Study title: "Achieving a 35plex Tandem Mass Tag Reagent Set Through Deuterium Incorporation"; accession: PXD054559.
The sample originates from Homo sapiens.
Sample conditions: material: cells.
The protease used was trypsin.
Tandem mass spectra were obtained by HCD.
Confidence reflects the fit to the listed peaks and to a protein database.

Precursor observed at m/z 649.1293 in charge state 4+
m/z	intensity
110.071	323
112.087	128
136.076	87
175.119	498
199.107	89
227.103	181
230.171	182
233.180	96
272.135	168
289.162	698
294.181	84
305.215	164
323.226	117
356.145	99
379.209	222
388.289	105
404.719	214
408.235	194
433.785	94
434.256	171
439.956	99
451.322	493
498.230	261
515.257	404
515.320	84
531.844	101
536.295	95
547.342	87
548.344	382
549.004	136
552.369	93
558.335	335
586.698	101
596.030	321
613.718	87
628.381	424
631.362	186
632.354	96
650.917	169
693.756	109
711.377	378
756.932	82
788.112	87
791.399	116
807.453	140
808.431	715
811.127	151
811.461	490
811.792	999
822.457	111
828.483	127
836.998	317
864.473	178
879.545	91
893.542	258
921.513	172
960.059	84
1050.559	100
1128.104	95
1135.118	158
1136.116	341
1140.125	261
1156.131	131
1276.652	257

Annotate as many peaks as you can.
y1 +R: 175.12
y2 +N: 289.16
y4 +PE: 515.26
y6 +PV: 711.38
y7 +P: 808.43
y7²⁺: 404.72
y8 +I: 921.51
y9 +E: 1050.56
y11 +PE: 1276.65
y15²⁺: 864.47
b1 +[TMTpro]-E: 434.26
b2²⁺ +K[TMTpro]: 433.79
b4²⁺ +PV: 531.84
b6³⁺ +VR: 439.96
b8³⁺ +PE: 515.32
b9²⁺ +E: 837.00
b9³⁺: 558.34
b10²⁺ +I: 893.54
b10³⁺: 596.03
b11³⁺ +P: 628.38
b13³⁺ +PV: 693.76
y2-NH3: 272.14
y4-NH3: 498.23
y7-NH3: 791.40
b6-NH3²⁺: 650.92
b9-NH3²⁺: 828.48
int. PE-CO: 199.11
int. PE: 227.10
int. PPV: 294.18
int. PEE: 356.15
imm. R-NH3: 112.09
intact tag: 305.22

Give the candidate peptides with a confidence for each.
[TMTpro]-EK[TMTpro]PVVRPEEIPPVPENR [firm]

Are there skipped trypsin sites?
There are none.